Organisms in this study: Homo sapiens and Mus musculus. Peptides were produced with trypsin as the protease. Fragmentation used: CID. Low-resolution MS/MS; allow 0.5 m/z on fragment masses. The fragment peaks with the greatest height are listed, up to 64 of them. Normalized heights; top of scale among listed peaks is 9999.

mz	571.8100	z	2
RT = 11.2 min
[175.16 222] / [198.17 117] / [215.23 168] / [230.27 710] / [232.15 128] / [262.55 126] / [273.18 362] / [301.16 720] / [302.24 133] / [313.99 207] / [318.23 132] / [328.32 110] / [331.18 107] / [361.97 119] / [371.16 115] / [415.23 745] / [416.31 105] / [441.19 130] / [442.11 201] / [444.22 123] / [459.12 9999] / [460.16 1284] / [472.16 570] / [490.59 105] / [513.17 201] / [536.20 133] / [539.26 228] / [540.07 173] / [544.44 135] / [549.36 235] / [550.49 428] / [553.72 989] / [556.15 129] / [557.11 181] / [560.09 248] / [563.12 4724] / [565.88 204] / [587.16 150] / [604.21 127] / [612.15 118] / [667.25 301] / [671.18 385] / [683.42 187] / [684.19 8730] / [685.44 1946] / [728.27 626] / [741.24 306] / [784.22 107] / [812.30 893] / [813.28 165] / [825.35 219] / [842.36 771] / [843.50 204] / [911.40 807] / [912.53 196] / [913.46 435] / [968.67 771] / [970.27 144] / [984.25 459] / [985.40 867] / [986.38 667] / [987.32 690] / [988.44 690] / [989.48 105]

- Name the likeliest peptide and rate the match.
  (+229.16)-ANGPDGAVGR (99%)

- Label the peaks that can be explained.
  - 175.16: y1
- 459.12: y5
- 230.27: y5++
- 671.18: y7
- 728.27: y8
- 842.36: y9
- 301.16: b1
- 415.23: b2
- 472.16: b3
- 684.19: b5
- 741.24: b6
- 812.30: b7
- 911.40: b8
- 442.11: y5-NH3
- 825.35: y9-NH3
- 667.25: b5-NH3
- 273.18: a1
- 563.12: p-H2O++
- 416.31: b2 M+1
- 460.16: y5 M+1
- 813.28: b7 M+1
- 843.50: y9 M+1
- 912.53: b8 M+1

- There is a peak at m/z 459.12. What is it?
  Peak at m/z 459.12, assigned y5: the last 5 residues (GAVGR), charge 1+.

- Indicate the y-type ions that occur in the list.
  y1, y5, y7, y8 and y9.